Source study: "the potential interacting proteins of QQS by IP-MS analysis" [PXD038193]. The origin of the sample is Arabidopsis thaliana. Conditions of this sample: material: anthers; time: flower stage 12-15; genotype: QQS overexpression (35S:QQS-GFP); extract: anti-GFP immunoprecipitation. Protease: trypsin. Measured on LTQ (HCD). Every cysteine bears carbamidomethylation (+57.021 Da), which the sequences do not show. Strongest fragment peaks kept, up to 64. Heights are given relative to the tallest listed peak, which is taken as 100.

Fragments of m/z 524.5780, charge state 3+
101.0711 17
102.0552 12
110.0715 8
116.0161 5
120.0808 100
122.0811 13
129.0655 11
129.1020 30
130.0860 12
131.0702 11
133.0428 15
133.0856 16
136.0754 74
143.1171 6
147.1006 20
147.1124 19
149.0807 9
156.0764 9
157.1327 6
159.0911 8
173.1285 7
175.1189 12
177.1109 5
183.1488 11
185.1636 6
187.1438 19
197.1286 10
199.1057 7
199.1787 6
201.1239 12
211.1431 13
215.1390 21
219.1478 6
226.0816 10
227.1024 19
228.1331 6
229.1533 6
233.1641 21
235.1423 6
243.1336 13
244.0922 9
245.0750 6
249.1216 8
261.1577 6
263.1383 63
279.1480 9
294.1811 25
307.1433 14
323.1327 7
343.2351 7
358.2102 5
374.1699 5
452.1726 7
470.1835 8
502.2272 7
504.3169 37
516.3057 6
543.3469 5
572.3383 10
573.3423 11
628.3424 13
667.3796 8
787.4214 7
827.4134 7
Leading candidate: ENPEFQCYPIFK
Estimated confidence: secure, 99%
PTMs: only the fixed ones; Chemical formula: C73H102N16O21S; Theoretical neutral mass: 1570.7126 Da; Error: -0.3 ppm; Bond coverage: 7 of 11; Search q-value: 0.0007; Source protein: Magnesium-protoporphyrin IX monomethyl ester [oxidative] cyclase, chloroplastic (CRD1, Q9M591); Species: Arabidopsis thaliana; Observed mass: 1570.712 Da
Assignments:
- Imm-Q, 101.0711
- a1, 102.0552
- Imm-F, 120.0808
- y1-H2O, 129.1020
- y1-NH3, 130.0860
- Imm-C(cam), 133.0428
- Imm-Y, 136.0754
- y1, 147.1124
- b2-H2O, 226.0816
- b2, 244.0922
- y2, 294.1811
- b3-H2O, 323.1327
- PIF internal, 358.2102
- PEF internal, 374.1699
- b4-H2O, 452.1726
- b4, 470.1835
- PEFQ internal, 502.2272
- y4, 504.3169
- y5, 667.3796
- y6, 827.4134